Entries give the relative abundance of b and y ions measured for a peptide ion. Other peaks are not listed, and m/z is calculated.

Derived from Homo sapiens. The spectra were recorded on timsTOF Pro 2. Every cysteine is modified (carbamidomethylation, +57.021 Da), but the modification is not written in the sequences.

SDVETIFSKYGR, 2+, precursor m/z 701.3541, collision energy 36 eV
<peaks>
302.135 | 41 b3
395.204 | 55 y3
431.177 | 100 b4
523.299 | 55 y4
532.225 | 67 b5
610.331 | 94 y5
757.399 | 86 y6
870.483 | 80 y7
879.409 | 59 b8
971.531 | 55 y8
1100.573 | 39 y9
1314.669 | 39 y11
</peaks>

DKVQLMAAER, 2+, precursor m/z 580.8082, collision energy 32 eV
<peaks>
304.162 | 17 y2
343.198 | 19 b3
446.236 | 36 y4
577.276 | 40 y5
584.340 | 40 b5
690.360 | 41 y6
818.419 | 100 y7
917.487 | 38 y8
</peaks>

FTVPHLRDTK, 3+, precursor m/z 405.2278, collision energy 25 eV
<peaks>
249.123 | 30 b2
385.219 | 47 y6++
433.746 | 100 y7++
519.289 | 7 y4
632.373 | 38 y5
769.432 | 39 y6
866.484 | 42 y7
965.553 | 15 y8
</peaks>

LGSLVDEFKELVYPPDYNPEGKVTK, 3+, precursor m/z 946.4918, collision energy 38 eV
<peaks>
258.145 | 46 b3
371.229 | 20 b4
470.297 | 14 b5
518.277 | 28 y9++
559.790 | 35 b10++
585.324 | 13 b6
616.332 | 42 b11++
624.317 | 40 y11++
665.866 | 32 b12++
672.843 | 100 y12++
714.367 | 25 b7
747.398 | 16 b13++
754.375 | 36 y13++
758.441 | 7 y7
795.924 | 6 b14++
861.435 | 24 b8
872.484 | 22 y8
989.530 | 26 b9
1118.573 | 24 b10
1127.076 | 14 y19++
1153.565 | 6 b20++
1184.589 | 7 y20++
1231.657 | 22 b11
1234.123 | 49 y21++
1247.627 | 20 y11
1295.657 | 7 b23++
1330.725 | 13 b12
1344.679 | 28 y12
1346.181 | 6 b24++
1493.789 | 7 b13
1507.743 | 6 y13
</peaks>

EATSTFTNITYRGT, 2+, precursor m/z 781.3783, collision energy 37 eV
<peaks>
333.188 | 88 y3
496.251 | 16 y4
597.299 | 78 y5
637.283 | 31 b6
824.426 | 47 y7
925.474 | 100 y8
1072.542 | 66 y9
1260.622 | 52 y11
</peaks>

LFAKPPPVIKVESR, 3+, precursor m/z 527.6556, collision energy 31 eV
<peaks>
261.160 | 14 b2
262.151 | 17 y2
309.682 | 20 y5++
327.702 | 4 b6++
332.197 | 24 b3
391.194 | 19 y3
415.758 | 28 y7++
460.292 | 8 b4
464.285 | 14 y8++
490.262 | 18 y4
512.811 | 100 y9++
557.345 | 8 b5
561.338 | 32 y10++
618.357 | 20 y5
654.397 | 14 b6
703.924 | 8 b13++
731.441 | 23 y6
734.438 | 19 y13++
830.509 | 4 y7
850.519 | 10 b8
927.562 | 20 y8
963.603 | 9 b9
1024.615 | 4 y9
1121.668 | 18 y10
</peaks>

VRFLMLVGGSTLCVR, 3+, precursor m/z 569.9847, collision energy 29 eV
<peaks>
531.292 | 80 y10++
647.370 | 61 b5
648.350 | 23 y5
760.454 | 21 b6
767.418 | 48 b14++
1061.577 | 100 y10
</peaks>

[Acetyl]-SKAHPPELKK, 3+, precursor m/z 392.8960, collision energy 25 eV
<peaks>
275.208 | 45 y2
282.150 | 44 b5++
307.697 | 35 y5++
329.182 | 60 b3
388.292 | 64 y3
395.198 | 20 b7++
424.753 | 71 y7++
460.272 | 10 y8++
466.241 | 29 b4
517.334 | 41 y4
563.294 | 55 b5
614.387 | 61 y5
660.346 | 10 b6
711.440 | 100 y6
848.499 | 38 y7
919.536 | 45 y8
</peaks>

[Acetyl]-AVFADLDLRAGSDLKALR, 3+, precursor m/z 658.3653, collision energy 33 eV
<peaks>
359.240 | 16 y3
360.192 | 56 b3
431.229 | 49 b4
465.772 | 41 y9++
546.256 | 16 b5
600.365 | 79 y11++
600.419 | 27 y5
657.878 | 57 y12++
714.420 | 54 y13++
771.934 | 82 y14++
807.452 | 100 y15++
807.928 | 8 b15++
843.446 | 24 b16++
859.500 | 15 y8
880.986 | 41 y16++
930.521 | 47 y17++
930.537 | 16 y9
1373.670 | 7 b13
</peaks>

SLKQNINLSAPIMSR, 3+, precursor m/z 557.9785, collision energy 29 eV
<peaks>
201.123 | 71 b2
302.168 | 36 y5++
342.706 | 59 b6++
393.191 | 54 y3
399.727 | 65 b7++
456.269 | 58 b8++
457.277 | 26 b4
506.276 | 92 y4
571.320 | 76 b5
603.328 | 60 y5
608.329 | 62 y11++
674.365 | 66 y6
684.404 | 12 b6
736.406 | 18 y13++
761.397 | 64 y7
798.447 | 30 b7
874.482 | 45 y8
911.531 | 31 b8
988.524 | 100 y9
</peaks>

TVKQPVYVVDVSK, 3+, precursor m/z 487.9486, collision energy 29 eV
<peaks>
234.145 | 13 y2
329.218 | 64 b3
333.213 | 33 y3
408.734 | 39 b7++
448.240 | 69 y4
457.277 | 69 b4
458.269 | 33 b8++
547.309 | 100 y5
554.330 | 64 b5
631.361 | 15 y11++
646.377 | 93 y6
653.398 | 91 b6
809.440 | 31 y7
1005.562 | 13 y9
1133.620 | 29 y10
</peaks>

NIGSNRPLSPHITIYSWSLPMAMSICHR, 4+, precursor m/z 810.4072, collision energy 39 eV
<peaks>
312.178 | 57 y2
402.186 | 32 y6++
437.705 | 54 y7++
472.209 | 8 y3
503.225 | 18 y8++
551.751 | 49 y9++
585.293 | 26 y4
587.310 | 7 b11++
642.332 | 37 b6
643.852 | 33 b12++
672.325 | 19 y5
694.376 | 41 b13++
744.849 | 35 y12++
750.918 | 17 b14++
803.365 | 17 y6
832.449 | 58 b15++
852.469 | 32 b8
874.402 | 43 y7
875.965 | 45 b16++
939.501 | 44 b9
976.963 | 19 y16++
1005.443 | 50 y8
1012.521 | 29 b18++
1036.553 | 22 b10
1069.063 | 26 b19++
1102.495 | 100 y9
1173.612 | 20 b11
1218.628 | 41 b22++
1286.696 | 7 b12
</peaks>

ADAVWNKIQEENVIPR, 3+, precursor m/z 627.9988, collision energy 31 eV
<peaks>
187.071 | 88 b2
258.108 | 56 b3
272.172 | 65 y2
357.177 | 57 b4
385.256 | 100 y3
393.201 | 40 b7++
484.324 | 57 y4
543.256 | 31 b5
549.301 | 56 y9++
598.367 | 91 y5
613.349 | 38 y10++
670.370 | 70 y11++
727.410 | 52 y6
763.410 | 40 y12++
785.394 | 12 b7
812.944 | 48 y13++
856.452 | 30 y7
898.478 | 12 b8
905.976 | 38 y15++
984.511 | 70 y8
1026.537 | 23 b9
1097.595 | 88 y9
1155.579 | 27 b10
1225.690 | 26 y10
1284.622 | 14 b11
1339.733 | 74 y11
</peaks>

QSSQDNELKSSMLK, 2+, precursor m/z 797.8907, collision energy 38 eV
<peaks>
303.130 | 21 b3
391.237 | 21 y3
546.215 | 21 b5
565.301 | 100 y5
693.396 | 47 y6
806.480 | 23 y7
902.385 | 19 b8
1049.566 | 64 y9
1164.593 | 38 y10
1292.651 | 21 y11
1335.584 | 43 b12
1379.683 | 19 y12
</peaks>